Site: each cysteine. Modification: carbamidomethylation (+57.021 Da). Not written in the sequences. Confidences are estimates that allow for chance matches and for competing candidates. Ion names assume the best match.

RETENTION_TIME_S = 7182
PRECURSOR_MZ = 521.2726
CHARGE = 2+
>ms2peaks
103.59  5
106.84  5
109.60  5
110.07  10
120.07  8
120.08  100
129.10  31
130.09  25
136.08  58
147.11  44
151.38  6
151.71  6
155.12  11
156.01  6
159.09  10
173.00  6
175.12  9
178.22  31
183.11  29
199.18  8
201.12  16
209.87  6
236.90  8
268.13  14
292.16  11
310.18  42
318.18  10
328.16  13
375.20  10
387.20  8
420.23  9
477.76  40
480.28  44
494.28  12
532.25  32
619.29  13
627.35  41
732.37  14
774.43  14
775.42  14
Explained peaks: 120.08 (immonium F), 129.10 (y1-H2O+), 130.09 (y1-NH3+), 136.08 (immonium Y), 147.11 (y1+), 183.11 (a2+), 268.13 (b3+), 292.16 (y2-H2O+), 310.18 (y2+), 318.18 (internal LGF), 480.28 (y4+), 619.29 (b6+), 627.35 (y5+), 732.37 (b7+)
Peptide candidates:
1. D[Dehydrated]LGFFGIYK - probable
Elemental formula: C53H72N10O12 | Monoisotopic mass: 1040.5331 Da | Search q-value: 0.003 | Neutral mass: 1040.531 Da

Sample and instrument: The material is from Homo sapiens. Recorded for this sample: material: retinal pigment epithelium, organelle-enriched fraction; clinical group: early AMD (Minnesota Grading System stage 2). enzyme=trypsin. Instrument of acquisition: Orbitrap Fusion Lumos.